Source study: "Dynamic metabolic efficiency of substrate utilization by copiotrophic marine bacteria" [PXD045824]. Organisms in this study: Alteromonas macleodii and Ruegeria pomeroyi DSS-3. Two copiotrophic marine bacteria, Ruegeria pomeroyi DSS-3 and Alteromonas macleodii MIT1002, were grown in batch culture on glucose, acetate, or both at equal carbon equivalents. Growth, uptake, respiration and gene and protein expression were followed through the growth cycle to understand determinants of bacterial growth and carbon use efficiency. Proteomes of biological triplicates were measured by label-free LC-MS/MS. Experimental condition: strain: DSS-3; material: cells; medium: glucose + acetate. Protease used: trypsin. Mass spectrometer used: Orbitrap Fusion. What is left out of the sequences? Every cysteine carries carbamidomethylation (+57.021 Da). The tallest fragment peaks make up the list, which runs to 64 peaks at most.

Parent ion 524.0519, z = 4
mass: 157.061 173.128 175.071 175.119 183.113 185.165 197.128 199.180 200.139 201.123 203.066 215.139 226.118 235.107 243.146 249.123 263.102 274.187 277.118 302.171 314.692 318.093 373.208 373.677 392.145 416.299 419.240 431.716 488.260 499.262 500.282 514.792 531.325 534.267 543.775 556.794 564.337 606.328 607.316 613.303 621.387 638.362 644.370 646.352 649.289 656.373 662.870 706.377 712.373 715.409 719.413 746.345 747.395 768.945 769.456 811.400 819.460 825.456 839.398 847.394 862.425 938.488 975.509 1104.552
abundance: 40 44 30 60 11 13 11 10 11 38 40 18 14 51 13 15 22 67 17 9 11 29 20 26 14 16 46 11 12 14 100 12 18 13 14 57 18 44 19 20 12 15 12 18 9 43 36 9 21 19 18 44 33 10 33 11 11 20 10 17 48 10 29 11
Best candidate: AGSVNKVILVGNLGRDPEVR
Reliability: 90%
Modifications: none
Formula: C90H157N29O28
Error: +1.5 ppm
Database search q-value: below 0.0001
Species: Ruegeria pomeroyi
Neutral mass: 2092.178 Da
Order not fixed by the main ion series: A1-K6, G11-D16, P17-E18
Marked peaks:
- y1, 175.119
- y2, 274.187
- y4, 500.282
- y10(2+), 556.794
- y11(2+), 606.328
- y12(2+), 662.870
- y13(2+), 719.413
- y14(2+), 768.945
- b7, 656.373
- b8, 769.456
- y7-NH3, 811.400
- b7-H2O, 638.362
Another precursor seems to contribute: SDDFELDTDDLKR (3+, m/z 523.57): b2 203.066, b3 318.093, y3 416.299, y4 531.325, y5 646.352, y6 747.395, y7 862.425, y8 975.509, y9 1104.552